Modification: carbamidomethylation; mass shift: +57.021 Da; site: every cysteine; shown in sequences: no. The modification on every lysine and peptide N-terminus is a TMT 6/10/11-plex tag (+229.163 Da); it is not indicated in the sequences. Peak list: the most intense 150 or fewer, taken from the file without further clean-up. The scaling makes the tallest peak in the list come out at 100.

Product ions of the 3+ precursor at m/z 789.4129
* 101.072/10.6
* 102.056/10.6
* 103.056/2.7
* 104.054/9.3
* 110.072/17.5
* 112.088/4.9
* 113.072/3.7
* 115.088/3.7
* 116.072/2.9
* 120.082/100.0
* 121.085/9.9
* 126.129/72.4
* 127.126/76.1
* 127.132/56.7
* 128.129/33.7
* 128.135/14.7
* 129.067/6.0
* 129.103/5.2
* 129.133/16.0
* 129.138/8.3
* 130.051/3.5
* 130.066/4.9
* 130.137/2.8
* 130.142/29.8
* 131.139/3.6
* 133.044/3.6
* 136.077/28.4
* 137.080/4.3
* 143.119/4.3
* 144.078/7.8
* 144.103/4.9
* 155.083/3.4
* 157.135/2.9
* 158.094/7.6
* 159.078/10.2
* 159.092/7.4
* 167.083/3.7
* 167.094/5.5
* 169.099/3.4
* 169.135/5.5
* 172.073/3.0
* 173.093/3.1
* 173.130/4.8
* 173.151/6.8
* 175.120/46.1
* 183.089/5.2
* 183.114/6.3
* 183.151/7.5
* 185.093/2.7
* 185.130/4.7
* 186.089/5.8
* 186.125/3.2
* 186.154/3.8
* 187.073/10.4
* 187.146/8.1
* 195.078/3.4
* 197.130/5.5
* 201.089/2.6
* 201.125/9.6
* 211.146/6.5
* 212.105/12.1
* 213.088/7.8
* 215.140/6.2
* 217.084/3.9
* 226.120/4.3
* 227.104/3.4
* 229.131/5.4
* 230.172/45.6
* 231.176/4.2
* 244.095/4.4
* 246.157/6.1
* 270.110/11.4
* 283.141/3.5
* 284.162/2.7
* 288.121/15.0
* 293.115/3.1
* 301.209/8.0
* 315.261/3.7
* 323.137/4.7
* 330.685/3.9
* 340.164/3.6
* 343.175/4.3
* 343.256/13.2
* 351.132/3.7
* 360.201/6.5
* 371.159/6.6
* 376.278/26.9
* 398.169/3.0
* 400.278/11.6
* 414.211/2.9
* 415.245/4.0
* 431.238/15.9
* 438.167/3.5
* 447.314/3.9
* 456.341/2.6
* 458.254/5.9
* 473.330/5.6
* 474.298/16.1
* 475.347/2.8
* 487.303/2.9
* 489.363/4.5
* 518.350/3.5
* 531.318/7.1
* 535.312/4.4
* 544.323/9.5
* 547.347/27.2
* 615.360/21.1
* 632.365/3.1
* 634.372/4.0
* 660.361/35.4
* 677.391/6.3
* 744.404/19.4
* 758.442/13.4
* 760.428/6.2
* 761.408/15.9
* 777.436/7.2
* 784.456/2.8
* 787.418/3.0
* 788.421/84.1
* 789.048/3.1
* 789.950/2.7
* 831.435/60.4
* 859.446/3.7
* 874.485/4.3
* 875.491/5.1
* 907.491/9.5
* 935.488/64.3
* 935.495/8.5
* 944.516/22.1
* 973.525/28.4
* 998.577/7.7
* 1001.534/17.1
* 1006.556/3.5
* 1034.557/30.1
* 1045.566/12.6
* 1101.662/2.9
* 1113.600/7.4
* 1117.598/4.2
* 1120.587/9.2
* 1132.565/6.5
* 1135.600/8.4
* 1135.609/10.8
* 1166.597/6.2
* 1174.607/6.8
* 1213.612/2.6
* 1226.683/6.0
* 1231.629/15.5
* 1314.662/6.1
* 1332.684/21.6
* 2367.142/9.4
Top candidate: LMGEQFVTGETISEALANAR
Confidence: 0.99
Calculated mass: 2365.2151 Da
Share of listed intensity explained: 63%
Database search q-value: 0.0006
Protein: Bifunctional protein PutA (putA, Q0K5N3)
Protein positions: 254-273
Precursor neutral mass: 2365.217 Da
Residues the ladder does not order: Q5-F6
What each peak is: 101.072: imm(Q) | 102.056: imm(E) | 104.054: imm(M) | 112.088: imm(R-NH3) | 120.082: imm(F) | 121.085: imm(F)+i | 126.129: reporter | 127.126: reporter | 127.132: reporter | 128.129: reporter | 128.135: reporter | 129.133: reporter | 129.138: reporter | 130.137: reporter | 130.142: reporter | 131.139: reporter | 157.135: int AL-CO | 158.094: y1-NH3 | 159.078: int TG | 173.093: int EA-CO | 173.130: int VT-CO | 175.120: y1 | 183.114: int VT-H2O | 185.130: int AL | 186.089: int AN | 187.073: int GE | 187.146: int TI-CO | 197.130: int TI-H2O | 201.089: int EA | 201.125: int VT | 215.140: int TI | 217.084: int SE | 229.131: y2-NH3 | 230.172: tag ion | 231.176: tag ion+i | 246.157: y2 | 270.110: int TGE-H2O | 288.121: int TGE | 315.261: a1 | 343.175: y3-NH3 | 343.256: b1 | 360.201: y3 | 414.211: y4-NH3 | 431.238: y4 | 474.298: b2 | 531.318: b3 | 544.323: y5 | 615.360: y6 | 632.365: a4 | 660.361: b4 | 744.404: y7 | 831.435: y8 | 907.491: a6 | 935.488: b6 | 944.516: y9 | 1034.557: b7 | 1045.566: y10 | 1117.598: b8-H2O | 1135.600: b8 | 1174.607: y11 | 1213.612: y12-H2O | 1231.629: y12 | 1314.662: y13-H2O | 1332.684: y13

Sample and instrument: Sample from Cupriavidus necator H16. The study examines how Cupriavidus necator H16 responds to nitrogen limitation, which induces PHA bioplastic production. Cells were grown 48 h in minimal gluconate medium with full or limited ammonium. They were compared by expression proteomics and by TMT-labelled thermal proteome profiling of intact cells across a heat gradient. Experimental condition: strain: H16; material: cells. Digestion protease: trypsin. Instrument | Q Exactive. The software merged each recognised isotope cluster into one peak at charge 1.